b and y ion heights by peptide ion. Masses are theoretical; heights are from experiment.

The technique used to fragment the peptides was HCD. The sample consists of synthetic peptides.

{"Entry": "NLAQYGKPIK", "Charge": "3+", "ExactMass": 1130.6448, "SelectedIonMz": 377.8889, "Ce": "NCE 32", "data": [[147.113, 52, "y1"], [179.128, 14, "y3++"], [228.134, 7, "b2"], [243.176, 1, "y4++"], [260.197, 16, "y2"], [271.687, 6, "y5++"], [299.171, 2, "b3"], [353.218, 10, "y6++"], [357.250, 100, "y3"], [417.248, 5, "y7++"], [452.766, 9, "y8++"], [485.345, 7, "y4"], [542.366, 27, "y5"], [705.429, 47, "y6"], [833.488, 2, "y7"], [904.525, 2, "y8"]]}

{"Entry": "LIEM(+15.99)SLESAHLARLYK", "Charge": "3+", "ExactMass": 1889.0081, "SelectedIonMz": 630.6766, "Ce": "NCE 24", "data": [[147.113, 5, "y1"], [227.175, 24, "b2"], [356.218, 3, "b3"], [503.253, 1, "b4"], [529.809, 2, "y9++"], [564.274, 1, "b10++"], [594.330, 5, "y10++"], [650.872, 3, "y11++"], [694.388, 8, "y12++"], [734.385, 2, "b13++"], [763.482, 2, "y6"], [767.906, 17, "y13++"], [832.412, 100, "b7"], [832.427, 100, "y14++"], [888.969, 12, "y15++"], [990.481, 1, "b9"]]}

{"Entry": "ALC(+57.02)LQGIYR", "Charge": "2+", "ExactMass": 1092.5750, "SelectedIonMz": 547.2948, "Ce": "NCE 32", "data": [[175.119, 15, "y1"], [185.128, 30, "b2"], [318.677, 1, "y5++"], [338.182, 24, "y2"], [345.159, 52, "b3"], [375.219, 1, "y6++"], [451.266, 7, "y3"], [455.234, 20, "y7++"], [458.243, 4, "b4"], [508.288, 81, "y4"], [511.776, 3, "y8++"], [586.302, 1, "b5"], [636.346, 98, "y5"], [643.323, 1, "b6"], [749.430, 81, "y6"], [909.461, 100, "y7"], [919.471, 1, "b8"], [1022.545, 1, "y8"]]}

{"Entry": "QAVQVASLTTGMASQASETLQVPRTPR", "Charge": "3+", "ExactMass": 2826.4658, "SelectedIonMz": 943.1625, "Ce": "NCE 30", "data": [[175.119, 4, "y1"], [200.103, 20, "b2"], [272.172, 2, "y2"], [299.171, 40, "b3"], [313.690, 3, "y5++"], [427.230, 14, "b4"], [526.298, 7, "b5"], [534.320, 3, "y9++"], [597.336, 2, "b6"], [626.373, 2, "y5"], [642.357, 2, "y11++"], [677.875, 1, "y12++"], [785.421, 6, "y14++"], [820.939, 6, "y15++"], [886.460, 4, "y16++"], [914.970, 21, "y17++"], [965.494, 26, "y18++"], [1016.018, 47, "y19++"], [1067.632, 2, "y9"], [1072.560, 22, "y20++"], [1116.076, 56, "y21++"], [1151.595, 100, "y22++"], [1201.129, 35, "y23++"], [1265.158, 39, "y24++"], [1314.692, 20, "y25++"]]}

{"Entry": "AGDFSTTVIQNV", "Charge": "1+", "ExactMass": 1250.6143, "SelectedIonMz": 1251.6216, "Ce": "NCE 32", "data": [[232.129, 24, "y2"], [244.093, 100, "b3"], [360.188, 43, "y3"], [391.161, 73, "b4"], [473.272, 18, "y4"], [478.193, 82, "b5"], [579.241, 43, "b6"], [680.289, 71, "b7"], [779.357, 47, "b8"], [892.441, 21, "b9"]]}

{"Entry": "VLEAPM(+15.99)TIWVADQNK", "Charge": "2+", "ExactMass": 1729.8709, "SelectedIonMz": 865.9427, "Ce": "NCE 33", "data": [[147.113, 3, "y1"], [213.160, 95, "b2"], [261.156, 14, "y2"], [342.202, 64, "b3"], [389.214, 18, "y3"], [413.239, 14, "b4"], [504.241, 25, "y4"], [510.292, 2, "b5"], [575.278, 65, "y5"], [657.328, 5, "b6"], [659.827, 69, "y11++"], [674.347, 45, "y6"], [695.345, 5, "y12++"], [816.409, 2, "y14++"], [860.426, 100, "y7"], [871.459, 2, "b8"], [973.510, 18, "y8"], [1074.558, 34, "y9"], [1221.593, 6, "y10"], [1318.646, 40, "y11"], [1389.683, 10, "y12"], [1518.726, 6, "y13"]]}

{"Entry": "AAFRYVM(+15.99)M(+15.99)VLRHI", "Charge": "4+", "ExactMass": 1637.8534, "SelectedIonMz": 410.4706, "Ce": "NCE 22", "data": [[132.102, 5, "y1"], [143.081, 11, "b2"], [269.161, 2, "y2"], [311.167, 1, "y7+++"], [392.729, 1, "y6++"], [425.262, 2, "y3"], [450.578, 4, "y10+++"], [466.246, 4, "y7++"], [499.600, 100, "y11+++"], [523.279, 69, "y12+++"], [538.346, 8, "y4"], [784.450, 2, "y6"]]}

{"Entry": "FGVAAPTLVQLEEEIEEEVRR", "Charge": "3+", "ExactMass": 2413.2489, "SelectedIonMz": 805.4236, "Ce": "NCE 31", "data": [[175.119, 5, "y1"], [205.097, 13, "b2"], [304.166, 11, "b3"], [331.220, 1, "y2"], [344.690, 1, "y5++"], [375.203, 5, "b4"], [430.288, 2, "y3"], [446.240, 3, "b5"], [465.754, 1, "y7++"], [530.275, 1, "y8++"], [543.293, 1, "b6"], [559.331, 1, "y4"], [594.796, 1, "y9++"], [659.318, 1, "y10++"], [688.374, 2, "y5"], [715.860, 2, "y11++"], [779.889, 3, "y12++"], [817.416, 1, "y6"], [829.423, 7, "y13++"], [885.965, 5, "y14++"], [930.500, 1, "y7"], [936.489, 6, "y15++"], [985.015, 100, "y16++"], [1020.534, 24, "y17++"], [1056.053, 32, "y18++"], [1059.543, 1, "y8"], [1105.587, 2, "y19++"], [1134.098, 5, "y20++"], [1188.585, 1, "y9"], [1317.628, 1, "y10"], [1558.771, 1, "y12"], [1657.839, 1, "y13"]]}

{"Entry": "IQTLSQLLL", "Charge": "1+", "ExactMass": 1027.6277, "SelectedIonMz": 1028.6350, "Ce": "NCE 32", "data": [[242.150, 100, "b2"], [245.186, 6, "y2"], [343.198, 89, "b3"], [358.270, 3, "y3"], [456.282, 24, "b4"], [543.314, 40, "b5"], [671.372, 32, "b6"], [784.456, 28, "b7"], [897.540, 2, "b8"]]}

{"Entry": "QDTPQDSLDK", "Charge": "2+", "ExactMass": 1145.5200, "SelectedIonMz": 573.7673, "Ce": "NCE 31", "data": [[147.113, 27, "y1"], [244.093, 70, "b2"], [262.140, 22, "y2"], [345.140, 13, "b3"], [401.701, 100, "y7++"], [452.225, 17, "y8++"], [462.256, 19, "y4"], [570.252, 11, "b5"], [577.283, 24, "y5"], [705.341, 10, "y6"], [802.394, 77, "y7"], [1018.469, 11, "y9"]]}

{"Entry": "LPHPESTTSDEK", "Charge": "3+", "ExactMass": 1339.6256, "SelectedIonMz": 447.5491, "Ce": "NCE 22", "data": [[147.113, 6, "y1"], [276.155, 17, "y2"], [287.653, 7, "b5++"], [290.135, 7, "y5++"], [340.659, 4, "y6++"], [348.203, 15, "b3"], [384.175, 4, "y7++"], [391.182, 3, "y3"], [432.217, 5, "b8++"], [478.214, 23, "y4"], [497.222, 12, "y9++"], [533.246, 13, "b10++"], [565.752, 6, "y10++"], [579.262, 26, "y5"], [614.278, 100, "y11++"], [661.330, 6, "b6"], [680.310, 6, "y6"], [762.378, 5, "b7"], [767.342, 8, "y7"], [993.437, 13, "y9"]]}